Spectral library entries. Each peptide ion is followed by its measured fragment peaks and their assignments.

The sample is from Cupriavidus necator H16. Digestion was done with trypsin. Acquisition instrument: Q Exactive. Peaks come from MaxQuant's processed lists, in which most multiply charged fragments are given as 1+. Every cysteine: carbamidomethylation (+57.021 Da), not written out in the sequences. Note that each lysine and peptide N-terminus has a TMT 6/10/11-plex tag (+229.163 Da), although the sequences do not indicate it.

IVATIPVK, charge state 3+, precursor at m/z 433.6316
[
101.072 : 203
102.056 : 319
104.054 : 110
110.072 : 267
112.088 : 164
116.035 : 156
116.072 : 149
120.082 : 1744
132.103 : 411
133.087 : 172
134.046 : 441
136.077 : 535
148.062 : 140
149.024 : 112
155.083 : 138
155.127 : 127
156.124 : 141
158.094 : 140
159.093 : 316
166.054 : 132
166.087 : 186
168.078 : 307
169.135 : 3733 "internal-PV-CO"
173.151 : 803
175.120 : 659
186.141 : 101
186.154 : 370
187.109 : 186
197.130 : 620 "internal-PV"
208.955 : 178
210.951 : 242
215.140 : 211 "internal-TI"
221.088 : 145
221.162 : 130
222.158 : 188
229.156 : 240
229.168 : 207
230.172 : 5259 "intact tag"
232.149 : 113
247.199 : 180
248.182 : 270
273.214 : 222
283.128 : 181
298.703 : 164
299.062 : 162
301.209 : 220
307.218 : 148
315.262 : 1997 "a1"
331.220 : 270
331.257 : 207
341.250 : 175
343.256 : 4180 "b1"
359.252 : 187 "y1-NH3"
374.226 : 204
375.275 : 199
376.278 : 9756 "y1"
377.244 : 189
385.570 : 169
400.280 : 155
402.257 : 253
414.330 : 404 "a2"
418.283 : 193
442.325 : 3904 "b2"
464.274 : 567
473.330 : 112
474.342 : 128
475.347 : 5830 "y2"
485.331 : 323
485.368 : 390 "a3"
510.326 : 638
513.362 : 5952 "b3"
538.322 : 701
549.363 : 113
568.406 : 323
570.384 : 1655
570.422 : 136
572.400 : 10000 "y3"
577.358 : 387
586.415 : 1154 "a4"
588.334 : 143
596.400 : 4749 "b4-H2O"
614.410 : 6372 "b4"
618.311 : 158
634.379 : 1503
636.322 : 710
699.501 : 258 "a5"
709.483 : 451 "b5-H2O"
727.495 : 336 "b5"
840.414 : 258
843.466 : 158
866.433 : 289
938.416 : 251
]
Probability: 99%

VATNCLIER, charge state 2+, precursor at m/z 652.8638
[
101.072 : 267
102.056 : 205 "immonium E"
110.072 : 342
112.088 : 505 "immonium R-NH3"
113.072 : 130
115.087 : 222
116.072 : 385
120.082 : 154
133.044 : 537 "immonium C(cam)"
136.077 : 496
141.103 : 106
143.119 : 627
144.078 : 182
154.062 : 148
157.109 : 147 "y1-H2O"
158.093 : 551 "y1-NH3"
167.094 : 206
172.073 : 133
173.151 : 617
175.120 : 3689 "y1"
183.089 : 184
186.154 : 596
199.109 : 191
215.140 : 143
226.120 : 160
227.104 : 250
229.168 : 126
230.172 : 4773 "intact tag"
235.120 : 230
243.136 : 165
254.149 : 169
269.126 : 372
272.173 : 228
286.152 : 154 "y2-H2O"
287.136 : 358 "y2-NH3"
301.245 : 1124 "a1"
303.180 : 389
304.164 : 290 "y2"
315.261 : 224
329.240 : 1293 "b1"
340.188 : 123
343.256 : 230
355.071 : 115
358.230 : 243
372.282 : 110 "a2"
376.277 : 853
388.167 : 119 "internal-NCL"
400.220 : 155 "y3-NH3"
400.277 : 645 "b2"
417.248 : 159 "y3"
447.168 : 120 "internal-ATNC"
447.314 : 147
471.317 : 136
475.346 : 189
501.326 : 410 "b3"
516.313 : 189
530.332 : 156 "y4"
560.253 : 115
589.389 : 157
597.360 : 295 "b4-H2O"
615.368 : 914 "b4"
616.343 : 131
617.346 : 184
632.396 : 575
670.391 : 246
673.334 : 106 "y5-NH3"
684.391 : 867
687.390 : 186
688.393 : 222
690.360 : 187 "y5"
747.404 : 362 "a5"
752.450 : 159
758.426 : 128
759.428 : 204
769.462 : 147
775.399 : 1802 "b5"
797.475 : 130
804.406 : 174 "y6"
860.488 : 268 "a6"
867.446 : 241
888.483 : 1102 "b6"
903.494 : 278
905.450 : 433 "y7"
946.506 : 124
976.490 : 1438 "y8"
1001.565 : 597 "b7"
1018.521 : 115
1058.599 : 144
1075.556 : 607
1105.574 : 207
1130.614 : 190 "b8"
1132.578 : 636
1149.603 : 6118
1187.566 : 190
1205.581 : 148
1213.715 : 233
1239.693 : 121
1260.697 : 302
1286.697 : 516
1304.724 : 10000 "precursor"
]
Probability: 99%